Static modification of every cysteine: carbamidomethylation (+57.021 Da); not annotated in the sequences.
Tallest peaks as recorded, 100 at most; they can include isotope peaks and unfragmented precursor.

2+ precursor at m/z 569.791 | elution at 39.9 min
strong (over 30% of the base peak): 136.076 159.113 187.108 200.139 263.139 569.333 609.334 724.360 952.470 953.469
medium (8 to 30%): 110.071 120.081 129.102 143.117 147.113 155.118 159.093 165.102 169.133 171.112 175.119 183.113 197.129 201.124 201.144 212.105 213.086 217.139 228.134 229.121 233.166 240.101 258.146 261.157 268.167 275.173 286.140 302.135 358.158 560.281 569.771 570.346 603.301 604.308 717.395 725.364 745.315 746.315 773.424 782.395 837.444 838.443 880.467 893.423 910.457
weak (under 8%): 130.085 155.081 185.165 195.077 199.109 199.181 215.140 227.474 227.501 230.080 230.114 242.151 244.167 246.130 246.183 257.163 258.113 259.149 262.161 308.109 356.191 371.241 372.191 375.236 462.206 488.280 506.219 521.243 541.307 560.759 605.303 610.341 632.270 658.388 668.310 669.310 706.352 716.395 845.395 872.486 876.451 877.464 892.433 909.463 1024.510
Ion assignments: y(1) +R at 175.12; y(3) +TV at 375.24; y(5) +SF at 609.33; y(6) +D at 724.36; y(7) +L at 837.44; y(8) +D at 952.47; b(2) +SV at 187.11; b(3) +D at 302.14; y(2)-NH3 at 257.16; y(6)-H2O at 706.35; a(2) at 159.11; F immonium at 120.08; y(5) iso1 at 610.34; y(6) iso1 at 725.36; y(7) iso1 at 838.44; y(8) iso1 at 953.47
Interpretation: SVDLDSFTVR (99%)
Mods: none | Molecular formula: C49H79N13O18 | Monoisotopic mass: 1137.5666 Da | Bonds covered: 6 of 9 | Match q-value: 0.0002 | Source protein: CD2 associated protein (CD2AP, A0A3Q1ME19) | Residues: 589-598

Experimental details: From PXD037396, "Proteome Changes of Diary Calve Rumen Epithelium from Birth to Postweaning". The biological source of the sample is Bos taurus. Digestion: trypsin. Recorded with HCD fragmentation (instrument: Q Exactive HF).